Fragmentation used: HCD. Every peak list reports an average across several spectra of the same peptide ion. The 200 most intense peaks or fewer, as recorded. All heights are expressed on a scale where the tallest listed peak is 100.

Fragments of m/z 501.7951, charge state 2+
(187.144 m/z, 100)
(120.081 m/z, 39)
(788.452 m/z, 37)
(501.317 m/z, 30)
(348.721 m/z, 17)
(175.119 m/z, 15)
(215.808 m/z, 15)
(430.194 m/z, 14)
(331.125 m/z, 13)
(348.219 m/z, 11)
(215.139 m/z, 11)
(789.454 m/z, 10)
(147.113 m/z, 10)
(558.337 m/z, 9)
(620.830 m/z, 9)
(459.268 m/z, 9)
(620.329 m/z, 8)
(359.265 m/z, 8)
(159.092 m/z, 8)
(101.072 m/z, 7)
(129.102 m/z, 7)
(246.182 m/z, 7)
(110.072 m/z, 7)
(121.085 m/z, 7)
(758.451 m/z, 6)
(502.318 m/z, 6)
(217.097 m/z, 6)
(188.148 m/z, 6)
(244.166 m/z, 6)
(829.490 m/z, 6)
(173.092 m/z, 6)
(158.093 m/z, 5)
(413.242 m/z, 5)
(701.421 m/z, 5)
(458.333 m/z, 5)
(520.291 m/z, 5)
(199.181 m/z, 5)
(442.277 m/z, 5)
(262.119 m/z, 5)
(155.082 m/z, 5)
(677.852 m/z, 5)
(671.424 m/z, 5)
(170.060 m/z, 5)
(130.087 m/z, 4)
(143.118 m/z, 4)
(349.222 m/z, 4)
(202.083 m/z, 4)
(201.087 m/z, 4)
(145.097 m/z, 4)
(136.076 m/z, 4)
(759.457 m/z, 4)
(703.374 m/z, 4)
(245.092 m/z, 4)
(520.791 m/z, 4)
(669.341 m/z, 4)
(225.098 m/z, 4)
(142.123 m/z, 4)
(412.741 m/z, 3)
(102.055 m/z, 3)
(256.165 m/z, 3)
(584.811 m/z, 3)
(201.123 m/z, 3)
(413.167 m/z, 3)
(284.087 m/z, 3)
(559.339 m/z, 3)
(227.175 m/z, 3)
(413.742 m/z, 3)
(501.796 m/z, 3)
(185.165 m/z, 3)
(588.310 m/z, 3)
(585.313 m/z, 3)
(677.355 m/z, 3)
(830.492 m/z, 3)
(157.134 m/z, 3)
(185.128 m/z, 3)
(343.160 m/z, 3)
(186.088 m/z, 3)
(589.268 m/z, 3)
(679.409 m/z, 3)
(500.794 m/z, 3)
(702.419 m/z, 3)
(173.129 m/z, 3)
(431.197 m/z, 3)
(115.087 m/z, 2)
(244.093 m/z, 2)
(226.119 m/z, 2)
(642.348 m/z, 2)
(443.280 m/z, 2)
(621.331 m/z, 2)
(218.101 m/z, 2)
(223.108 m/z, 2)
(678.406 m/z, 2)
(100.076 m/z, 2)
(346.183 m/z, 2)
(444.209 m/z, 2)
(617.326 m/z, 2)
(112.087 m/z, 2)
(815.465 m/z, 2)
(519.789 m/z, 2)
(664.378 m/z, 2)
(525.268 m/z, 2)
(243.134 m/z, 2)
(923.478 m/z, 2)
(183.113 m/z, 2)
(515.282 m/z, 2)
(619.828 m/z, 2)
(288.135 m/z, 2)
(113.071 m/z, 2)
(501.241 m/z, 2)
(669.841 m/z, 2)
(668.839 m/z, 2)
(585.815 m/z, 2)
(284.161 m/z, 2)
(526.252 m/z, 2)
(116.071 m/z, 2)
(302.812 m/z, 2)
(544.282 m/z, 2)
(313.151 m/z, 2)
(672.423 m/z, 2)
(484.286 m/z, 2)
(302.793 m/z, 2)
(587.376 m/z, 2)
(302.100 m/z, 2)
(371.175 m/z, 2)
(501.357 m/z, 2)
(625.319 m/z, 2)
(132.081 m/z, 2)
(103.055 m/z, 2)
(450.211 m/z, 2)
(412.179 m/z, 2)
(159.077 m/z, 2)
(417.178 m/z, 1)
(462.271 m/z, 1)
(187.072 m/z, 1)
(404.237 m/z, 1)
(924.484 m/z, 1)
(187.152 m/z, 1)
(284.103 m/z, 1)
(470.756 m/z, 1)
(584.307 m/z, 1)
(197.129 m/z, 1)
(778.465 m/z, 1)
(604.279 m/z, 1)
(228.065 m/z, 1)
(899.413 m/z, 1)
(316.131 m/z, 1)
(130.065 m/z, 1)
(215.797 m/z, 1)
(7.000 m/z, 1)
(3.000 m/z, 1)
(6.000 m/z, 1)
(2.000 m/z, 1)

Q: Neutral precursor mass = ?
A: Evaluating 2 × (m/z − 1.00728) gives 1001.576 Da.

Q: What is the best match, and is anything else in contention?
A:
1. TISNEVLVK: 0.99

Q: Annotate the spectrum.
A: y1 at 147.113, y2 at 246.182, y3 at 359.265, y4 at 458.333, y5 at 587.376, y6 at 701.421, y7 at 788.452, b2 at 215.139, y1-H2O at 129.102, y1-NH3 at 130.087, b2-H2O at 197.129, b3-H2O at 284.161, a2 at 187.144, prec²⁺ at 501.796, internal SNE at 331.125, internal NEV at 343.160, internal SNEV at 430.194, internal ISNE at 444.209, imm E at 102.055, a2 isotope at 188.148, internal SNEV isotope at 431.197, y6 isotope at 702.419, y7 isotope at 789.454

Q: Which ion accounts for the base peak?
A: For m/z 187.144, the assignment is a2: the first 2 residues (TI), charge 1+, minus CO.

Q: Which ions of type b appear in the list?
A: b2.

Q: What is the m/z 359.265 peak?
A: m/z: 359.265 | Ion: y3 | Description: the last 3 residues (LVK), charge 1+